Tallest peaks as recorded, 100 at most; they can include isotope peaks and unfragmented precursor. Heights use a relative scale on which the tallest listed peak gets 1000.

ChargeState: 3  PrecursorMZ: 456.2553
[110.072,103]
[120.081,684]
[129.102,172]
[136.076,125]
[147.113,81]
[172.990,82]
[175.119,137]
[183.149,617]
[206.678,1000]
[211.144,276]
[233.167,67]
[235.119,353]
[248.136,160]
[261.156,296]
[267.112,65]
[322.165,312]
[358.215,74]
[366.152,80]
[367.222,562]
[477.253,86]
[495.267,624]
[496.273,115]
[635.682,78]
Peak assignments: y1 = 147.113; y2 = 261.156; y4 = 495.267; y4(2+) = 248.136; b2 = 211.144; y1-18 = 129.102; y4-18 = 477.253; a2 = 183.149; internal PH = 235.119; internal PIF = 358.215; imm(H) = 110.072; imm(F) = 120.081; y4 13C = 496.273
Match: LPIFSGSGLPHNK - good
Formula: C63H99N17O17 | Calculated monoisotopic mass: 1365.7405 Da | Share of listed intensity explained: 59% | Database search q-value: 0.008 | Protein match: A-type ATP synthase subunit B (atpB, Q8U4A5)

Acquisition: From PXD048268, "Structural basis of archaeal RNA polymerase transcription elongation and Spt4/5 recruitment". The sample derives from Pyrococcus furiosus. The digestion used trypsin. Mass spectrometer used: Q Exactive HF.